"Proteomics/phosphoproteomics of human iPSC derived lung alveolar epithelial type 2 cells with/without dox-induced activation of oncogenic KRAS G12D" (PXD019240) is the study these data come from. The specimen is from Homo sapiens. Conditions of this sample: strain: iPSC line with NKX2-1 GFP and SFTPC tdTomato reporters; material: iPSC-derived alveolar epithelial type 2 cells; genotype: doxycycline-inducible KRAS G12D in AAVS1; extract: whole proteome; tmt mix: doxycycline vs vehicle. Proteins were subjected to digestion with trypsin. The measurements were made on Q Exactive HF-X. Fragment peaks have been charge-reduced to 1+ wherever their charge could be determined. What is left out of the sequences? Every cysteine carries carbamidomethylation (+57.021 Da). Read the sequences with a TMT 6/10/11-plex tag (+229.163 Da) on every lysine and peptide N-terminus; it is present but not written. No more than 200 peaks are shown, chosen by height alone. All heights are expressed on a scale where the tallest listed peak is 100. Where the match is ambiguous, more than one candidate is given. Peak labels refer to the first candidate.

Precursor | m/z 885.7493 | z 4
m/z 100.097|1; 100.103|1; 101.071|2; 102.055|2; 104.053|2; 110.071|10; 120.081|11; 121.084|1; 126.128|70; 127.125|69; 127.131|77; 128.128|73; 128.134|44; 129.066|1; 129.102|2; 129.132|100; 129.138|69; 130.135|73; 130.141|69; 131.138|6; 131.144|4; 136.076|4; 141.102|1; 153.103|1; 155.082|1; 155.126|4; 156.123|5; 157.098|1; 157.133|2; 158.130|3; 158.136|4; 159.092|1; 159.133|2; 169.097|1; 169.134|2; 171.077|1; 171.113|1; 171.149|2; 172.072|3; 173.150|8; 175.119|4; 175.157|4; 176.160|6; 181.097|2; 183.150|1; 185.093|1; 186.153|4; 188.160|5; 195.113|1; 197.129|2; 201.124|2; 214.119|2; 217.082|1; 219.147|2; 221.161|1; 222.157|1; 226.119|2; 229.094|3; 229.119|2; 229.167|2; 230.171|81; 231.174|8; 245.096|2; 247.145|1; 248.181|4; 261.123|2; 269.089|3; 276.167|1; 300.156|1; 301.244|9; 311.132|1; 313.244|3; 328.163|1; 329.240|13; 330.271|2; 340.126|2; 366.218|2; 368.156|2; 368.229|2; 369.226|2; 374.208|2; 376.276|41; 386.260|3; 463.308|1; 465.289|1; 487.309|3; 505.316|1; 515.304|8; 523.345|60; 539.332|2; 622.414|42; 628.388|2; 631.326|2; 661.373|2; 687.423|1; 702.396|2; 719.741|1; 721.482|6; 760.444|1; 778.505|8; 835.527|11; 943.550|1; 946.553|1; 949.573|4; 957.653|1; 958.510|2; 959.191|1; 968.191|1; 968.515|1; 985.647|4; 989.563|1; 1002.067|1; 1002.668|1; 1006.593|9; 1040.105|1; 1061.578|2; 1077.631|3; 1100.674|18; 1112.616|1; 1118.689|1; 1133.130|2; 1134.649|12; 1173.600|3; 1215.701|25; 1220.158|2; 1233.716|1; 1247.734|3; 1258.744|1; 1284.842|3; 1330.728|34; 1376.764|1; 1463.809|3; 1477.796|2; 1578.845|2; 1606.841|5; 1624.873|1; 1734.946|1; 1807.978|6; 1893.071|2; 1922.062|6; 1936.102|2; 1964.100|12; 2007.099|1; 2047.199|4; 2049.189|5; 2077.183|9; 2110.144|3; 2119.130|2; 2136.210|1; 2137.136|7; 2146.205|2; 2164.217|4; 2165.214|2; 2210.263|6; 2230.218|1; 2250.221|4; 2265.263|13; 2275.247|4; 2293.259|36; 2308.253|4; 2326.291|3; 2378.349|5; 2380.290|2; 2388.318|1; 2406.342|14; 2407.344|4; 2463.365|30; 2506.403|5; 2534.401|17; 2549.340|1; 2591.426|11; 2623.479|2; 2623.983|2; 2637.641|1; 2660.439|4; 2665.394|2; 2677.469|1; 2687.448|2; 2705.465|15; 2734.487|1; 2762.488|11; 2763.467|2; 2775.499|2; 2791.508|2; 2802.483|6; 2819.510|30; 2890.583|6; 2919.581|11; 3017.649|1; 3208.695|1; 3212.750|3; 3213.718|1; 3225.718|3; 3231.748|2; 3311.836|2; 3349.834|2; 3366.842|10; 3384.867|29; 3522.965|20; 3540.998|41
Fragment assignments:
- reporter ion, 129.13
- tag ion, 230.17
- reporter ion, 127.13
- reporter ion, 130.14
- reporter ion, 128.13
- reporter ion, 126.13
- reporter ion, 127.13
- reporter ion, 129.14
- reporter ion, 130.14
- y2, 523.35
- reporter ion, 128.13
- y3, 622.41
- y1, 376.28
- b14, 2293.26
- b8, 1330.73
- b21, 2819.51
- b16, 2463.37
- b7, 1215.70
- b6, 1100.67
- b17, 2534.40
- b19, 2705.47
- b15, 2406.34
- a14, 2265.26
- b1, 329.24
- b11, 1964.10
- y10, 1134.65
- b18, 2591.43
- y6, 835.53
- immonium F, 120.08
- b20, 2762.49
- y8, 1006.59
- b12, 2077.18
- a1, 301.24
- tag ion M+1, 231.17
- b3, 515.30
- y5, 778.51
- y4, 721.48
- b21-NH3, 2802.48
- reporter ion, 131.14
- y17, 2210.26
- b10, 1606.84
- a17, 2506.40
- a15, 2378.35
- a12, 2049.19
- y18-NH3, 2308.25
- b14-H2O, 2275.25
- b5, 985.65
- b15 M+1, 2407.34
- b13, 2164.22
- y7, 949.57
- reporter ion, 131.14
- b2, 386.26
- y11, 1247.73
- y9, 1077.63
- int. GNG, 229.09
- int. GN, 172.07
- a3, 487.31
- y13, 1463.81
- int. GGV, 214.12
- b13-H2O, 2146.21
- b4, 628.39
- int. GV-CO, 129.10
- b19-H2O, 2687.45
- immonium E, 102.06
- a21, 2791.51
- int. IS, 201.12
- int. VF-CO, 219.15
- a11, 1936.10
- int. GA-CO, 101.07
- b9, 1477.80
- a10, 1578.85
- b13 M+1, 2165.21
- int. NGGV, 328.16
- int. LG, 171.11
- a20, 2734.49
- immonium F M+1, 121.08
- a19, 2677.47
- b23, 3017.65
- a13, 2136.21
- y12, 1376.76
- int. GA, 129.07
- a5, 957.65
- int. GV, 157.10
- int. GEL, 300.16
- y8-NH3, 989.56
- b15-H2O, 2388.32
- int. SE, 217.08
- int. VF, 247.15
- int. EKIS, 687.42
Sequence: VGELKDDDFEKISELGAGNGGVVFK
Estimated confidence: 99%
Other contenders: none in contention
PTMs: only the fixed ones
Monoisotopic mass: 3538.9694 Da
Bonds covered: 24 of 24
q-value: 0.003
Organism: Homo sapiens
Neutral mass: 3538.968 Da